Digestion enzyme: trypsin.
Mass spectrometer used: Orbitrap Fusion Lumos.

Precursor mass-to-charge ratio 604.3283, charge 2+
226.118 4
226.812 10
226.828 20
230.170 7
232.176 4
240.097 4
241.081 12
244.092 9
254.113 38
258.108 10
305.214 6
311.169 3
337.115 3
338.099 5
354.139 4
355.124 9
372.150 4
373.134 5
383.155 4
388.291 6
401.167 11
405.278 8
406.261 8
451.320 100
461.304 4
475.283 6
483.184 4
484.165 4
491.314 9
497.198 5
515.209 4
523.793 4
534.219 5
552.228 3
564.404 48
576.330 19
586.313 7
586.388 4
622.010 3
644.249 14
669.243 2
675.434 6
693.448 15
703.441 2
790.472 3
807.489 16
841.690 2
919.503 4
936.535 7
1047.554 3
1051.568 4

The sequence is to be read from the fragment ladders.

For the precursor at m/z 604.3283 in charge state 2+, the neutral mass is 1206.642 Da.

y-ion series, C-terminus onward, starting at 19.018 (water plus a proton):
y1 451.320: +432.302 = K(+304.21)
y2 564.404: +113.084 = L/I
y3 693.448: +129.044 = E
y4 807.489: +114.041 = N
y5 936.535: +129.046 = E
From the last y ion to the whole peptide (MH+): 271.11 = maybe D + R; order not shown

b ladder (N-terminus first), start = proton (1.007):
b 401.167: +400.160 = a gap, not read here
b 515.209: +114.042 = N
b 644.249: +129.040 = E
Last b -> MH+ - H2O (whole peptide): 545.39 = maybe K(+304.21) + L/I; order not shown

Sequence with mass gaps: [271.11 Da]ENELK[+304.2071]. Read L as L or I.

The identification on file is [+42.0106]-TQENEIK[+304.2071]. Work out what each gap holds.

271.11: [+42.0106]-TQ, 271.117 by calculation
The whole peptide comes to 1206.642 Da, against 1206.642 measured.

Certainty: 0.99
Peak identities: internal QE-18 at 240.097; internal EN at 244.092; b_2-18 at 254.113; internal QE at 258.108; tag ion at 305.214; internal QEN-18 at 354.139; internal ENE-18 at 355.124; internal QEN at 372.150; internal ENE at 373.134; b_3-18 at 383.155; b_3 at 401.167; y_1 at 451.320; b_4-18 at 497.198; b_4 at 515.209; y_6-18^2 at 523.793; y_2 at 564.404; b_5 at 644.249; y_3-18 at 675.434; y_3 at 693.448; y_4-17 at 790.472; y_4 at 807.489; y_5-17 at 919.503; y_5 at 936.535; y_6-17 at 1047.554